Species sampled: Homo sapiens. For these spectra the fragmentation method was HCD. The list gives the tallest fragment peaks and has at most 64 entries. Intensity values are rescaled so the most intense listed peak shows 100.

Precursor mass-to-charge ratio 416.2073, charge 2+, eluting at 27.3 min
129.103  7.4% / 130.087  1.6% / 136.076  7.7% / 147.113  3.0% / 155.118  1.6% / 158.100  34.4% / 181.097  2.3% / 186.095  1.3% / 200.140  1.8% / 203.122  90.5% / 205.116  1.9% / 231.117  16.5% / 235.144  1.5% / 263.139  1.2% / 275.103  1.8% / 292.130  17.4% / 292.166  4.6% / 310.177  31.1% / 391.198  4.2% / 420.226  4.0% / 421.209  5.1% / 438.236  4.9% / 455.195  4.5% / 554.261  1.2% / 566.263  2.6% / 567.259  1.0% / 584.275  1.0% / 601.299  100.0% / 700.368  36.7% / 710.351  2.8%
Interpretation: MVYQYK - 99%
Modified residues: none; Calculated mass: 830.3997 Da; Precursor error: +0.5 ppm; Intensity explained: 87%; From protein: Proteasome subunit beta type-5 (PSMB5, P28074); Precursor neutral mass: 830.400 Da; Residues the ladder does not order: none
Peak annotations:
- y1-H2O, 129.103
- y1-NH3, 130.087
- Y immonium, 136.076
- y1, 147.113
- a2, 203.122
- b2, 231.117
- VY-CO internal, 235.144
- VY internal, 263.139
- YQ internal, 292.130
- y2-H2O, 292.166
- y2, 310.177
- VYQ internal, 391.198
- y3-H2O, 420.226
- y3-NH3, 421.209
- y3, 438.236
- YQY internal, 455.195
- VYQY internal, 554.261
- y4-NH3, 584.275
- y4, 601.299
- y5, 700.368